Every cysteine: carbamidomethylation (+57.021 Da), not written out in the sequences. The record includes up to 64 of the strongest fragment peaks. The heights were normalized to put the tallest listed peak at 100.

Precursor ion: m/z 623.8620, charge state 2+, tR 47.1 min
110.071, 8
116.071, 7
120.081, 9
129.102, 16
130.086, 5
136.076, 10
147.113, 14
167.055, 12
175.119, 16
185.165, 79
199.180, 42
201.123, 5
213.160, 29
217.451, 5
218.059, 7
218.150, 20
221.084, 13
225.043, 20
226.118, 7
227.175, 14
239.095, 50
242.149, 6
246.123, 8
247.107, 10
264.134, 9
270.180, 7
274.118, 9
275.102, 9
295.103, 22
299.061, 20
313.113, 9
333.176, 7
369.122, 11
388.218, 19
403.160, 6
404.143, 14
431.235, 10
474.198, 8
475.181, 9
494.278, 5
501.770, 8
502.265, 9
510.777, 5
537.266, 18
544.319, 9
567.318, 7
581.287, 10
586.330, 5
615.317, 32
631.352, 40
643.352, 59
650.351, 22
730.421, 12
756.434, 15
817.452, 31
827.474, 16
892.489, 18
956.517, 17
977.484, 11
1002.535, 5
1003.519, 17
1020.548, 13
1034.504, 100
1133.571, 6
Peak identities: y1 +K = 147.113, y2 +A = 218.150, y3 +D = 333.176, y5 +GF = 537.266, y6 +L = 650.351, y7 +K[+114.0429] = 892.489, y8 +Q = 1020.548, y8(2+) = 510.777, y9(2+) +I = 567.318, b2 +II = 227.175, y1-H2O = 129.102, y1-NH3 = 130.086, y2-NH3 = 201.123, y8-H2O = 1002.535, y8-NH3 = 1003.519, y8-H2O(2+) = 501.770, y8-NH3(2+) = 502.265, a2 = 199.180, imm. F = 120.081
Call: IIQK[+114.0429]LGFDAK 99%
Mods: a diglycine remnant of ubiquitin on K4 | Elemental formula: C57H95N15O16 | Theoretical neutral mass: 1245.7081 Da | Precursor mass error: +1.1 ppm | Matched intensity: 24% | Cleavages seen: 8 of 9 | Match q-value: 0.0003 | Order not shown by the fragments: G6-F7
Another precursor seems to contribute: IVGCSVSLANAR, charge 2, m/z 623.83; its peaks: y1 = 175.119, b2 = 213.160, b3 = 270.180, y4 = 431.235, y5 = 544.319, y6 = 631.352, y7 = 730.421, y8 = 817.452, y9 = 977.484, y10 = 1034.504, y11 = 1133.571

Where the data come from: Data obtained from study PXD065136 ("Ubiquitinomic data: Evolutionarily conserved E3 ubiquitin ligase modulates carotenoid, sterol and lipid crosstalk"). Source species: Phaffia rhodozyma. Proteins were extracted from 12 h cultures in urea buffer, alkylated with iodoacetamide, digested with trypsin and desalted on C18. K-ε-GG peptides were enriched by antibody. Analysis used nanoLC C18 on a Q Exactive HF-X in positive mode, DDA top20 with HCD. Recorded for this sample: strain: CBS 6938; material: cells; time: 12 h culture; extract: K-ε-GG ubiquitin remnant peptide enrichment. Digestion protease: trypsin. Instrument = Q Exactive HF-X; fragmentation = HCD.